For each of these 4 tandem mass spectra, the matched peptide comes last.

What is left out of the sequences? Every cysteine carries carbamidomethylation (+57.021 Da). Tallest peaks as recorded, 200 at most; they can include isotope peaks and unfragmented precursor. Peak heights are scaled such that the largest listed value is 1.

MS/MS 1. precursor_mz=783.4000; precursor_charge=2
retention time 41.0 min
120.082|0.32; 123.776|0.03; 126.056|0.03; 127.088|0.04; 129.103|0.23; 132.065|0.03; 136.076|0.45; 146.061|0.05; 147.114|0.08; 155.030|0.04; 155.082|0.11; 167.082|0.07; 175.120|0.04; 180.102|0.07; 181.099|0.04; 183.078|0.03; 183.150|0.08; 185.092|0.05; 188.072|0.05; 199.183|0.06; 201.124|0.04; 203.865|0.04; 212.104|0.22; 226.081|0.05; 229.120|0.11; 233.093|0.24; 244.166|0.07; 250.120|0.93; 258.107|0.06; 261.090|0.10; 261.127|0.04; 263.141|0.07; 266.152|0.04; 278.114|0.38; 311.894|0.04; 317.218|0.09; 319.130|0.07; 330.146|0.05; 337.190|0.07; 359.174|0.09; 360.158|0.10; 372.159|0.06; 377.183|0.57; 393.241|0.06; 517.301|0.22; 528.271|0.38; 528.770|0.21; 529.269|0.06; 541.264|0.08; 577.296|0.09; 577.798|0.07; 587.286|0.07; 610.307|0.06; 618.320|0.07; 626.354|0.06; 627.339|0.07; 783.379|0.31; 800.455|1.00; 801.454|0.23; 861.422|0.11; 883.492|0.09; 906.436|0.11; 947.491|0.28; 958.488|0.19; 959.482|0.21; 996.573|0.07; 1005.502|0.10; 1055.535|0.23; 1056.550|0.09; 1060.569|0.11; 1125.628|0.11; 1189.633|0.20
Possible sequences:
1) NYVEIM[+15.9949]PSVAEGIK | 0.99
Error: +3.0 ppm
Cleavages seen: 8 of 13
Taxon: Homo sapiens
Identified fragments: 147.114 (y1), 317.218 (y3), 517.301 (y5), 800.455 (y8), 947.491 (y9), 1060.569 (y10), 278.114 (b2), 377.183 (b3), 129.103 (y1-H2O), 883.492 (y9-CH4SO), 996.573 (y10-CH4SO), 261.090 (b2-NH3), 359.174 (b3-H2O), 360.158 (b3-NH3), 250.120 (a2), 167.082 (int(PS-H2O)), 185.092 (int(PS)), 201.124 (int(VE-CO)), 229.120 (int(VE)), 258.107 (int(AEG)), 261.127 (int(IM[+15.9949])), 263.141 (int(YV)), 541.264 (int(PSVAEG)), 136.076 (immonium Y), 801.454 (y8 iso1)

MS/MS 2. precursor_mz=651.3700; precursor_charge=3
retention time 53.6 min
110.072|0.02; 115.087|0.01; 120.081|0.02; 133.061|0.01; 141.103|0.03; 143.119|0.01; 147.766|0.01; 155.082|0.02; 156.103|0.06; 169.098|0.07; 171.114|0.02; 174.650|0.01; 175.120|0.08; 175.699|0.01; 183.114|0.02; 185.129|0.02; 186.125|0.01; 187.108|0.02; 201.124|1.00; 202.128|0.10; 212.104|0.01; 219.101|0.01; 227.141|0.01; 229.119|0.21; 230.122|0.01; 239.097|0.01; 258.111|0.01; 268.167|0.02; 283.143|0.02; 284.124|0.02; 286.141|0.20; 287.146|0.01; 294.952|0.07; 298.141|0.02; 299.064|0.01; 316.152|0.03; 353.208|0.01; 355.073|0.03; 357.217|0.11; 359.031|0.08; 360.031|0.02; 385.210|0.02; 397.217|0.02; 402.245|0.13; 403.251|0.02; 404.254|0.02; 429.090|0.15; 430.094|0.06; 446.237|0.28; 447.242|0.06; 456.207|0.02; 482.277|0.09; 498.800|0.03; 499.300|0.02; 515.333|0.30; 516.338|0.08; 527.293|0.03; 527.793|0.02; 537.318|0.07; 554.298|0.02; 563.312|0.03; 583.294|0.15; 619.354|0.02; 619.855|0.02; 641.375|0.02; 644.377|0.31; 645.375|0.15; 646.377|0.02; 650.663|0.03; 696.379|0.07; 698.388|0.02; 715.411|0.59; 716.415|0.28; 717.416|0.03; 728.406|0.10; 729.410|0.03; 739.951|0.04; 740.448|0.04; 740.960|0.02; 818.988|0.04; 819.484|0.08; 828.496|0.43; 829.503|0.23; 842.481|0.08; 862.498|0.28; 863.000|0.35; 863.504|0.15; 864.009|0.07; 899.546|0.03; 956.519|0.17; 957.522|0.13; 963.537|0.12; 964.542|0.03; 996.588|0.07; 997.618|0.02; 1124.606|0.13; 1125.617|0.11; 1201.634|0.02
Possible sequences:
1) DISSALRVNPALAELNLR | 0.99
Error: +1.6 ppm
Cleavages seen: 12 of 17
Taxon: Homo sapiens
Identified fragments: 175.120 (y1), 402.245 (y3), 515.333 (y4), 644.377 (y5), 715.411 (y6), 828.496 (y7), 899.546 (y8), 996.588 (y9), 498.800 (y9 2+), 739.951 (y13 2+), 818.988 (y15 2+), 862.498 (y16 2+), 229.119 (b2), 316.152 (b3), 842.481 (b8), 956.519 (b9), 527.293 (b10 2+), 1124.606 (b11), 619.354 (b12 2+), 698.388 (y6-NH3), 298.141 (b3-H2O), 456.207 (b5-H2O), 554.298 (b11-NH3 2+), 201.124 (a2), 141.103 (int(PA-CO)), 169.098 (int(PA)), 185.129 (int(AL)), 212.104 (int(NP)), 283.143 (int(NPA)), 385.210 (int(ALAE)), 202.128 (a2 iso1), 230.122 (b2 iso1), 403.251 (y3 iso1), 499.300 (y9 2+ iso1), 516.338 (y4 iso1), 527.793 (b10 2+ iso1), 619.855 (b12 2+ iso1), 645.375 (y5 iso1), 646.377 (y5 iso2), 716.415 (y6 iso1), 717.416 (y6 iso2), 740.448 (y13 2+ iso1), 829.503 (y7 iso1), 863.000 (y16 2+ iso1), 863.504 (y16 2+ iso2), 864.009 (y16 2+ iso3), 957.522 (b9 iso1), 1125.617 (b11 iso1)

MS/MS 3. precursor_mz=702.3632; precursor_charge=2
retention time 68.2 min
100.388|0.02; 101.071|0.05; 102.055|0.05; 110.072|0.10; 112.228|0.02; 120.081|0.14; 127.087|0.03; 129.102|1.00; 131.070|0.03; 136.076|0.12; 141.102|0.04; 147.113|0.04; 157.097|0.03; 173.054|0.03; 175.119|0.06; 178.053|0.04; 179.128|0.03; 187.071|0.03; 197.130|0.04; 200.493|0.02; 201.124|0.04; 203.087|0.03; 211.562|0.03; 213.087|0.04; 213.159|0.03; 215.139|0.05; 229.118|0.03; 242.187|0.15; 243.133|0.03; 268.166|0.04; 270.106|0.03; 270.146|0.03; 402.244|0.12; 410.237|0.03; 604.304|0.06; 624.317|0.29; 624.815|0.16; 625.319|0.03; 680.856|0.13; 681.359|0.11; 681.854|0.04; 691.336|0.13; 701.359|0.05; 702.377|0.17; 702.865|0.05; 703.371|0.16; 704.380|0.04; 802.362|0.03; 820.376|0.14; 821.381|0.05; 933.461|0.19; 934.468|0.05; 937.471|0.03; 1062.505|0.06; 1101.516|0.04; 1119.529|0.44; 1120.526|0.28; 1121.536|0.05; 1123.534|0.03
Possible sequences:
1) [+43.0058]-LKGELESSDQVR | 0.99
Error: +4.7 ppm
Cleavages seen: 9 of 11
Taxon: Homo sapiens
Identified fragments: 175.119 (y1), 402.244 (y3), 604.304 (y5), 691.336 (y6), 820.376 (y7), 933.461 (y8), 1062.505 (y9), 1119.529 (y10), 624.317 (y11 2+), 157.097 (b1), 802.362 (y7-H2O), 1101.516 (y10-H2O), 268.166 (b2-NH3), 129.102 (a1), 187.071 (int(GE)), 215.139 (int(EL-CO)), 243.133 (int(EL)), 101.071 (immonium Q), 102.055 (immonium E), 624.815 (y11 2+ iso1), 625.319 (y11 2+ iso2), 821.381 (y7 iso1), 934.468 (y8 iso1), 1120.526 (y10 iso1), 1121.536 (y10 iso2)

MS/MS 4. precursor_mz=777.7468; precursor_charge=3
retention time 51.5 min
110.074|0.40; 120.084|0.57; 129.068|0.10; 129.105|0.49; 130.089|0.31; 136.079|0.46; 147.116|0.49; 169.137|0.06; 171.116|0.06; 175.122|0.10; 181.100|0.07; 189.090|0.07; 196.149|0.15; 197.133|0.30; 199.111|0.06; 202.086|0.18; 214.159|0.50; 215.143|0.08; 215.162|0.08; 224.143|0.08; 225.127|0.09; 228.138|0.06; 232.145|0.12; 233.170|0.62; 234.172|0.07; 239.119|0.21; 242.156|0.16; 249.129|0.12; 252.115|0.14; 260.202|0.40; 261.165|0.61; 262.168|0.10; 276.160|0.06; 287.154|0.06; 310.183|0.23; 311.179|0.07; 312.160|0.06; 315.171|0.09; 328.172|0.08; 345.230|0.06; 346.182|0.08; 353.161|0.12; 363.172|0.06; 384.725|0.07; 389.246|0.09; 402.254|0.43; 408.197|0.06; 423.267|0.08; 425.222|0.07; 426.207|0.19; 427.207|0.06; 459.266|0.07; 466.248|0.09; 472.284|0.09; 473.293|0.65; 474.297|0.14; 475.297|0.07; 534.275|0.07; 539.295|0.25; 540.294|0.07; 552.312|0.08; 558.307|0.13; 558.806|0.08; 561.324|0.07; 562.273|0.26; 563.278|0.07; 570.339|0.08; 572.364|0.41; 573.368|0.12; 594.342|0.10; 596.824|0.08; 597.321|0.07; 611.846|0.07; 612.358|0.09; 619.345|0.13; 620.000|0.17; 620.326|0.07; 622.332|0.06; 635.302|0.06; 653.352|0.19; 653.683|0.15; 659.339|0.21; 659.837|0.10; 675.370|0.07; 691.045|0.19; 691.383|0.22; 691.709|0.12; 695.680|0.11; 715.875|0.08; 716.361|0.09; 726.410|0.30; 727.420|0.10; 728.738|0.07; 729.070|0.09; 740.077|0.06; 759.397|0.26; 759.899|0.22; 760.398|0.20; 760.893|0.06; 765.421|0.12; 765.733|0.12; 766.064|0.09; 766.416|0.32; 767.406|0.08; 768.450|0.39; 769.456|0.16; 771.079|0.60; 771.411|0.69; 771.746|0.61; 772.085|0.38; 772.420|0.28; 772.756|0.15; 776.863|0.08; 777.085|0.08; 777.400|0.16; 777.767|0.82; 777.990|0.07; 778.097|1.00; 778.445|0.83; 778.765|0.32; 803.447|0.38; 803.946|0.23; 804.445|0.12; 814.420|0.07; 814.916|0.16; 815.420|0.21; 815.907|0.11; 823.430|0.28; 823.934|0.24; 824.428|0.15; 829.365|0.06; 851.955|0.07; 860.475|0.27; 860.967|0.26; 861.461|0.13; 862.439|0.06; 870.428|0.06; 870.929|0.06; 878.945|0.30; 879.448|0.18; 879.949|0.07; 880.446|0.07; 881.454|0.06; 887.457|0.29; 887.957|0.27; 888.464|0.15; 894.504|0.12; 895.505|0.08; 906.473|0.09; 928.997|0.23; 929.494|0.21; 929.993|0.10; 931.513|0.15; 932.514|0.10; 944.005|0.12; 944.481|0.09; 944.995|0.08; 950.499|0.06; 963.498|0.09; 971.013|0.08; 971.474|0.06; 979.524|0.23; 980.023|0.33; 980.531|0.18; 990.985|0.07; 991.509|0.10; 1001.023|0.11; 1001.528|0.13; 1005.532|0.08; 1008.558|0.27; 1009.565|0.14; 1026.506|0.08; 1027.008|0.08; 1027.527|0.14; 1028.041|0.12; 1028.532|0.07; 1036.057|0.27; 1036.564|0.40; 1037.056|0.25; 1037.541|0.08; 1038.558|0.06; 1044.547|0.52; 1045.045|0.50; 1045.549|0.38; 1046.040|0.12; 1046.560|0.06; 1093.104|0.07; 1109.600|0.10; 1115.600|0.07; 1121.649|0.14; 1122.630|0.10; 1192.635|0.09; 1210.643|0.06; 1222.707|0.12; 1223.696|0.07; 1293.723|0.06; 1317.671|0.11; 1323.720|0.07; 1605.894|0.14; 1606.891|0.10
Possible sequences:
1) FLITHNPTNATLNKFTEELK | 0.90
Error: -3.6 ppm
Cleavages seen: 13 of 19
Taxon: Homo sapiens
Identified fragments: 147.116 (y1), 260.202 (y2), 389.246 (y3), 894.504 (y7), 561.324 (y9 2+), 611.846 (y10 2+), 1293.723 (y11), 928.997 (y16 2+), 979.524 (y17 2+), 1036.057 (y18 2+), 691.045 (y18 3+), 728.738 (y19 3+), 261.165 (b2), 612.358 (b5), 1038.558 (b9), 1210.643 (b11), 1323.720 (b12), 129.105 (y1-H2O), 130.089 (y1-NH3), 552.312 (y9-H2O 2+), 594.342 (b5-H2O), 1192.635 (b11-H2O), 963.498 (b17-NH3 2+), 1027.527 (b18-H2O 2+), 233.170 (a2), 110.074 (immonium H), 120.084 (immonium F), 234.172 (a2 iso1), 262.168 (b2 iso1), 691.383 (y18 3+ iso1), 729.070 (y19 3+ iso1), 895.505 (y7 iso1), 929.494 (y16 2+ iso1), 929.993 (y16 2+ iso2), 980.023 (y17 2+ iso1), 980.531 (y17 2+ iso2), 1036.564 (y18 2+ iso1)

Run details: The specimen is from Homo sapiens. Digestion was done with trypsin. The spectra were recorded with HCD fragmentation.